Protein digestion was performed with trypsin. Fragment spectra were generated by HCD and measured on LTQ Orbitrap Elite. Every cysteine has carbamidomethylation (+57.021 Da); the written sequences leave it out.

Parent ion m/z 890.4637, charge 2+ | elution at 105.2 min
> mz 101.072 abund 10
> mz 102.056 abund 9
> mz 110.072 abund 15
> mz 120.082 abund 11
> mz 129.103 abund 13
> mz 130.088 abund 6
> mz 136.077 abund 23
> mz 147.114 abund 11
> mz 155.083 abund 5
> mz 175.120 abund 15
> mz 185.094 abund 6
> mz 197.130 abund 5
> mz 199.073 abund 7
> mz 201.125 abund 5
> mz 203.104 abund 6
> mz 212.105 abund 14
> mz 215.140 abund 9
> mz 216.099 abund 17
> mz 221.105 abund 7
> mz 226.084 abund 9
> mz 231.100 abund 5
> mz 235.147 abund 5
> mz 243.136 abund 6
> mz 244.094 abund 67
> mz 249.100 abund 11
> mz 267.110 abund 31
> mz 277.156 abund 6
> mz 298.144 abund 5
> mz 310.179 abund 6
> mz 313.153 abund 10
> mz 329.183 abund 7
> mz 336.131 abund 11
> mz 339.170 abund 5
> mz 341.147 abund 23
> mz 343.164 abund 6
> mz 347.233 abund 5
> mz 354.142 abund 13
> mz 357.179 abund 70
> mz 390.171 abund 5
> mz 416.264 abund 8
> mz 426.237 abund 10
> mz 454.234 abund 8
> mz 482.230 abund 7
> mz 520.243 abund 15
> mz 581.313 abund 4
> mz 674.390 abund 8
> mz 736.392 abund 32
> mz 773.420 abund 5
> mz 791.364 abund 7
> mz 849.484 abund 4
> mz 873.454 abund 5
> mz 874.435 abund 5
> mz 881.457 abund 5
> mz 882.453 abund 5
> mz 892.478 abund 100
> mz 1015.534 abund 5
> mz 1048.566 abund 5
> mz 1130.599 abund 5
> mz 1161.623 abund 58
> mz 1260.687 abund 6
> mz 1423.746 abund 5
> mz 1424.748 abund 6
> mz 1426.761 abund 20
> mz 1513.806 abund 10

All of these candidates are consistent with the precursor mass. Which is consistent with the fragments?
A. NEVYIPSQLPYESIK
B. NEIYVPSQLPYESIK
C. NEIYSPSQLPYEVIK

Choice B, NEIYVPSQLPYESIK.

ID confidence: confident, 99%
Fragment assignments:
imm Q 101.072
imm E 102.056
y1-H2O 129.103
y1-NH3 130.088
imm Y 136.077
y1 147.114
internal-PS 185.094
internal-VP 197.130
internal-SI 201.125
internal-EI-CO 215.140
a2 216.099
b2-H2O 226.084
internal-EI 243.136
b2 244.094
internal-IY 277.156
internal-PSQ 313.153
a3 329.183
b3-H2O 339.170
y3 347.233
b3 357.179
internal-PYE 390.171
internal-PSQL 426.237
b4 520.243
y10²⁺ 581.313
y6 736.392
y7 849.484
precursor-H2O²⁺ 881.457
y10 1161.623
y11 1260.687
y12 1423.746
y12 isotope 1424.748
Probable co-eluting peptide: EHSPSLNELIEDQIR (2+, m/z 890.45): y1 175.120, b2 267.110, b3 354.142, y3 416.264, y6 773.420, y12 1426.761